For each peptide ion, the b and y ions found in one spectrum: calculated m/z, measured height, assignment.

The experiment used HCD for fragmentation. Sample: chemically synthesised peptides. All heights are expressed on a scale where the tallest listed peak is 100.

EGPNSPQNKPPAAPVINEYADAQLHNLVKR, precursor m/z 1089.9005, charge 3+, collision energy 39
175.119	73	y1
187.071	10	b2
284.124	4	b3
303.214	30	y2
383.738	11	y6^2
398.167	6	b4
402.282	19	y3
485.199	16	b5
515.366	28	y4
539.828	5	y9^2
582.252	5	b6
629.409	51	y5
632.860	6	y11^2
710.310	8	b7
714.391	6	y12^2
766.468	73	y6
824.353	6	b8
879.552	44	y7
892.476	6	y15^2
952.448	11	b9
990.537	12	y17^2
1007.611	35	y8
1078.648	100	y9
1158.627	11	y21^2
1193.675	43	y10
1217.591	5	b12
1264.712	62	y11
1288.628	11	b13
1427.775	41	y12
1556.818	17	y13
1670.861	33	y14
1783.945	10	y15

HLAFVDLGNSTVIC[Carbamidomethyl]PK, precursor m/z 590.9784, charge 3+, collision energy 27
147.113	7	y1
244.166	21	y2
251.150	19	b2
284.666	3	b5^2
322.187	4	b3
342.179	3	b6^2
398.721	8	b7^2
404.196	24	y3
427.232	10	b8^2
469.256	13	b4
484.253	4	b9^2
517.280	49	y4
527.769	13	b10^2
568.324	19	b5
616.349	44	y5
683.351	100	b6
717.396	34	y6
796.435	26	b7
804.428	31	y7
853.457	30	b8
918.471	15	y8
967.500	13	b9
975.493	18	y9

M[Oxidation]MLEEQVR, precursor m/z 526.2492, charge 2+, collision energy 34
175.119	23	y1
274.187	8	y2
279.083	25	b2
392.167	18	b3
402.246	19	y3
531.289	39	y4
660.331	89	y5
773.415	100	y6
904.456	24	y7

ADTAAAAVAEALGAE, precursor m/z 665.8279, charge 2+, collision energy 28
148.060	100	y1
187.071	7	b2
219.098	40	y2
276.119	36	y3
288.119	19	b3
359.156	20	b4
389.203	35	y4
430.193	30	b5
460.240	21	y5
501.230	50	b6
572.267	62	b7
589.283	11	y6
660.320	39	y7
671.336	39	b8
742.373	14	b9
759.388	15	y8
830.425	6	y9
871.416	17	b10
901.463	3	y10
942.453	23	b11
972.500	2	y11
1055.537	4	b12
1112.558	8	b13
1183.595	2	b14

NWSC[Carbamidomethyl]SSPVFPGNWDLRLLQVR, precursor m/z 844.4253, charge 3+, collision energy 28
175.119	19	y1
301.130	35	b2
388.162	9	b3
449.303	9	y7^2
548.192	3	b4
685.389	3	y11^2
733.915	46	y12^2
807.449	20	y13^2
856.983	3	y14^2
897.599	7	y7
905.510	97	y15^2
949.026	38	y16^2
992.542	42	y17^2
1072.557	48	y18^2
1116.073	100	y19^2